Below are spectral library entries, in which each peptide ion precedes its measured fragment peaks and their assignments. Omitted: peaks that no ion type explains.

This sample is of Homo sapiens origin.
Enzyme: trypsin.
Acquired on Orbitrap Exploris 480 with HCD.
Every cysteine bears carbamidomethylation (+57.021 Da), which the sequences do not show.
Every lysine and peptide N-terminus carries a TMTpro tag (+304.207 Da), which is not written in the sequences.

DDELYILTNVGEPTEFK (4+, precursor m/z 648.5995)
BEGIN PEAKS
120.081 [59.1] [immonium F]
136.076 [100.0] [immonium Y]
171.112 [12.0] [int(PT-CO)]
181.097 [12.7] [int(PT-H2O)]
186.124 [6.9] [int(NV-CO)]
197.128 [4.9] [int(LT-H2O)]
199.107 [9.2] [int(PT)]
213.087 [3.6] [int(TE-H2O)]
214.118 [8.4] [int(NV)]
215.139 [4.0] [int(LT)]
216.098 [16.2] [int(TN)]
231.097 [4.5] [int(TE)]
249.160 [5.8] [int(LY-CO)]
277.154 [3.7] [int(LY)]
286.139 [4.0] [int(VGE)]
299.697 [6.3] [y2^2]
305.214 [14.3] [tag ion]
310.140 [6.2] [int(EPT-H2O)]
315.166 [3.1] [int(TNV)]
328.150 [5.7] [int(EPT)]
372.187 [4.5] [int(TNVG)]
420.241 [6.0] [b1]
451.319 [73.6] [y1]
463.269 [6.5] [y5^2]
535.267 [11.8] [b2]
598.387 [35.9] [y2]
636.316 [6.0] [a3]
664.310 [50.5] [b3]
709.420 [3.3] [y3-H2O]
727.432 [10.5] [y3]
749.396 [9.2] [a4]
777.394 [78.5] [b4]
828.477 [9.3] [y4]
907.517 [4.3] [y5-H2O]
912.464 [6.0] [a5]
925.530 [16.0] [y5]
940.457 [61.3] [b5]
1053.539 [16.9] [b6]
1166.626 [3.1] [b7]
END PEAKS
Reliability: 0.99

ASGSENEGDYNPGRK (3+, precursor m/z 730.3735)
BEGIN PEAKS
136.076 [37.7] [immonium Y]
244.093 [10.4] [int(EN)]
305.214 [55.7] [tag ion]
348.256 [32.1] [a1]
372.737 [19.7] [y4-NH3^2]
376.251 [69.3] [b1]
381.251 [22.8] [y4^2]
451.320 [46.2] [y1]
463.283 [21.7] [b2]
519.804 [100.0] [y6^2]
605.828 [19.8] [y8^2]
607.334 [20.0] [b4]
647.415 [18.9] [y3-NH3]
727.371 [12.6] [y10^2]
736.379 [35.7] [b5]
744.468 [57.4] [y4-NH3]
761.495 [49.3] [y4]
850.422 [21.7] [b6]
858.511 [13.2] [y5-NH3]
875.538 [18.9] [y5]
907.436 [24.1] [y14^2]
979.464 [23.5] [b7]
1038.600 [45.5] [y6]
1151.513 [54.5] [b9]
1210.649 [30.2] [y8]
1339.697 [12.3] [y9]
1428.619 [15.8] [b11]
1453.734 [13.1] [y10]
1726.829 [13.8] [y13]
1813.865 [13.7] [y14]
END PEAKS
Reliability: 0.99

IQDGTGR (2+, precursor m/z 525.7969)
BEGIN PEAKS
112.087 [10.6] [immonium R-NH3]
157.108 [1.8] [y1-H2O]
158.092 [17.3] [y1-NH3]
159.077 [1.7] [int(GT)]
175.119 [30.2] [y1]
215.114 [11.0] [y2-NH3]
232.141 [6.3] [y2]
244.093 [3.2] [int(QD)]
301.114 [2.0] [int(QDG)]
305.215 [6.5] [tag ion]
316.161 [2.8] [y3-NH3]
333.188 [2.4] [y3]
372.199 [3.2] [y4-H2O]
373.183 [5.9] [y4-NH3]
390.210 [100.0] [y4]
390.304 [6.3] [a1]
418.299 [14.3] [b1]
488.210 [3.8] [y5-NH3]
505.236 [4.1] [y5]
546.357 [5.6] [b2]
616.269 [3.7] [y6-NH3]
633.296 [5.6] [y6]
661.385 [11.2] [b3]
718.406 [4.8] [b4]
END PEAKS
Reliability: 0.99